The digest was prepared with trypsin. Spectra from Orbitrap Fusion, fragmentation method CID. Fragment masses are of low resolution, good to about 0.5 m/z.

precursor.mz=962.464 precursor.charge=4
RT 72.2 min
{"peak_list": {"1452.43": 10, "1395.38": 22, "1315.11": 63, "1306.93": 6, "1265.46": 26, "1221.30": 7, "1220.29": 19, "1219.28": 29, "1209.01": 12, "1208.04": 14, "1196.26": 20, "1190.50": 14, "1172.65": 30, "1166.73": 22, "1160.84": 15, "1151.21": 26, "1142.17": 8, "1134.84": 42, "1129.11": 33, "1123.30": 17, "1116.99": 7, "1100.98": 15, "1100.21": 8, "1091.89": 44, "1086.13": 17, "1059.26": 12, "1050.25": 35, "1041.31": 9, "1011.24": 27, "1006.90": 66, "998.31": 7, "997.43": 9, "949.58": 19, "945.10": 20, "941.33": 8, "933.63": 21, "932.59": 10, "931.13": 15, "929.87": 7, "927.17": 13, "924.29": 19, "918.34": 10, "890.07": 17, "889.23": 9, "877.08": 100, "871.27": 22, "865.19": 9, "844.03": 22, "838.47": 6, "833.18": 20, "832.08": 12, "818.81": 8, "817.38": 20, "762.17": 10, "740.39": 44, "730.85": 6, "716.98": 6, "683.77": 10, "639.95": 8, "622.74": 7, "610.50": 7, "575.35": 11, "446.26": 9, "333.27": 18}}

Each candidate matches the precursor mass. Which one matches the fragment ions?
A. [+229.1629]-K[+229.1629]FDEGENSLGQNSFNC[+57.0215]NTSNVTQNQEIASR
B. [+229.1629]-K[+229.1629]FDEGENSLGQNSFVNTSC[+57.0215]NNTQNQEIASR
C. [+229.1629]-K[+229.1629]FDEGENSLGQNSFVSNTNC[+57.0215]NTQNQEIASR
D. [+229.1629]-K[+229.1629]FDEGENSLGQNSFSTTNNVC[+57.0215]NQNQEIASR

[+229.1629]-K[+229.1629]FDEGENSLGQNSFSTTNNVC[+57.0215]NQNQEIASR (D).

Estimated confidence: secure
Annotated peaks: 446.26: y4 | 575.35: y5 | 817.38: y7 | 945.10: y8 | 1059.26: y9 | 1219.28: y10 | 918.34: y16^2 | 639.95: b7^2 | 740.39: b9^2 | 889.23: b12^2 | 1006.90: b14^2 | 1050.25: b15^2 | 1100.98: b16^2 | 1151.21: b17^2 | 1208.04: b18^2 | 1265.46: b19^2 | 1315.11: b20^2 | 927.17: y8-H2O | 1220.29: y10 isotope